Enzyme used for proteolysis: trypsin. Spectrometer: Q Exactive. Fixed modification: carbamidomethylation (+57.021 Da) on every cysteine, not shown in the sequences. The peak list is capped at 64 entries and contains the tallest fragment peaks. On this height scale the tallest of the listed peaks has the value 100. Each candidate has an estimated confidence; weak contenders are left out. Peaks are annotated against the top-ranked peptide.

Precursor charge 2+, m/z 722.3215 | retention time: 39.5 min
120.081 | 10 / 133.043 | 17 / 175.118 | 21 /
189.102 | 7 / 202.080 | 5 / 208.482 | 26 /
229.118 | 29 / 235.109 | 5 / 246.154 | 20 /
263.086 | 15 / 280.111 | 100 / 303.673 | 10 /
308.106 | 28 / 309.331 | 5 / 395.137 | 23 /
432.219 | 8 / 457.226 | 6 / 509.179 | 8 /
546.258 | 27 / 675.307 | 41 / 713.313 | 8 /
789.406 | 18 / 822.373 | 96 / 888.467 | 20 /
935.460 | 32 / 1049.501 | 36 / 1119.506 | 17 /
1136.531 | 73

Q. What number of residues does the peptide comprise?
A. Its length is 12 residues.

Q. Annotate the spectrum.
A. 120.081 is imm F; 133.043 is a1; 175.118 is y1; 202.080 is int. SN; 235.109 is int. FS; 246.154 is y2; 280.111 is a2; 308.106 is b2; 395.137 is b3; 432.219 is y4; 509.179 is b4; 546.258 is y5; 675.307 is y6; 713.313 is p-H2O++; 822.373 is y7; 935.460 is y8; 1049.501 is y9; 1119.506 is y10-NH3; 1136.531 is y10

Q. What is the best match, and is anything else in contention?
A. CFSNLFENGEAR, 99%

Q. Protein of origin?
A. Isoleucine--tRNA ligase (ileS, A0A102JTT3, Burkholderia ubonensis), residues 931 to 942.

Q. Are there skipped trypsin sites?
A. No missed cleavages.

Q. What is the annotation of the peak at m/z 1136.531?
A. mz=1136.531; ion=y10; description=the last 10 residues (SNLFENGEAR), charge 1+